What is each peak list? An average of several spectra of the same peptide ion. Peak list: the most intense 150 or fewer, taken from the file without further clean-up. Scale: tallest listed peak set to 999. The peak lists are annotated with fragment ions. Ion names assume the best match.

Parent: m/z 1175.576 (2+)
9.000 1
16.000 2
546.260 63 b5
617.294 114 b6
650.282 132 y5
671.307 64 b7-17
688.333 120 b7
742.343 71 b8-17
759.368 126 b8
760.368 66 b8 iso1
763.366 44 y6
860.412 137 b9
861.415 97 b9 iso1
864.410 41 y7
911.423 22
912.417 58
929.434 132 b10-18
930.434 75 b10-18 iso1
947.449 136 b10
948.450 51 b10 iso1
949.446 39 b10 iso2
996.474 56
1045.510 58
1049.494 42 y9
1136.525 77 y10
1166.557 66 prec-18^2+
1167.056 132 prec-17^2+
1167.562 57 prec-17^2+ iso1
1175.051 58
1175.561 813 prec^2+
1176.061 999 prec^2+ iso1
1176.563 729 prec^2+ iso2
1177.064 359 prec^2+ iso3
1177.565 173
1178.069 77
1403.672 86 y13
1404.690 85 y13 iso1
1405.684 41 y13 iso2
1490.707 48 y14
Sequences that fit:
1) NFVGQAAATSPGLSGQTIQESMR | 99%
PTMs: none
Formula: C98H160N30O35S
Share of listed intensity explained: 91%
Cleavages seen: 11 of 22
Order taken from the database: N1-Q5, P11-L13, G15-Q16, Q19-R23

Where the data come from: Organism of origin: Zea mays. The fragments were produced by CID.